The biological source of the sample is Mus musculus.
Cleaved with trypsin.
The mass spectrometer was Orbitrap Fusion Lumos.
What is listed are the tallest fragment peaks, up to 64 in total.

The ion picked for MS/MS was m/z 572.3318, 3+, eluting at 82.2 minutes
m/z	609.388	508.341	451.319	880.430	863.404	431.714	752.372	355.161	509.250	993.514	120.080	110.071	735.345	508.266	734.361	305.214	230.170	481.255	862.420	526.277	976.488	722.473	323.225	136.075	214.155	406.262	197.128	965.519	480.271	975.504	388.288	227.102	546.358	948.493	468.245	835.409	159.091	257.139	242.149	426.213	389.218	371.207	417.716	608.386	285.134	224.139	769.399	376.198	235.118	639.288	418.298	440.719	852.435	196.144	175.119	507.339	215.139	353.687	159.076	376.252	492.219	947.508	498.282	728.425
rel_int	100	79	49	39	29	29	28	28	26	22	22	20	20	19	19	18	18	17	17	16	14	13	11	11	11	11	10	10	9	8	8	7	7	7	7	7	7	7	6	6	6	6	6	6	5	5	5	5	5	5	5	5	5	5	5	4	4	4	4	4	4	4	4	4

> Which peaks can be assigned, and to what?
451.319,y1 +K(tmtpro)
508.341,y2 +G
609.388,y3 +T
722.473,y4 +I
242.149,b2 +QL
389.218,b3 +F
526.277,b4 +H
752.372,b6 +PE
880.430,b7 +Q
440.719,b7++
993.514,b8 +L
224.139,b2-H2O
371.207,b3-H2O
508.266,b4-H2O
509.250,b4-NH3
734.361,b6-H2O
735.345,b6-NH3
862.420,b7-H2O
863.404,b7-NH3
431.714,b7-H2O++
975.504,b8-H2O
976.488,b8-NH3
214.155,a2
498.282,a4
852.435,a7
965.519,a8
159.076,int(TG)
197.128,int(IT-H2O)
215.139,int(IT)
227.102,int(PE)
235.118,int(HP)
257.139,int(FH-CO)
285.134,int(FH)
355.161,int(PEQ)
468.245,int(PEQL)
492.219,int(HPEQ)
110.071,immonium H
120.080,immonium F
305.214,intact tag

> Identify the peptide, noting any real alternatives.
QLFHPEQLITGK(tmtpro)
Probability correct: 99%

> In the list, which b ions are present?
b2, b3, b4, b6, b7 and b8.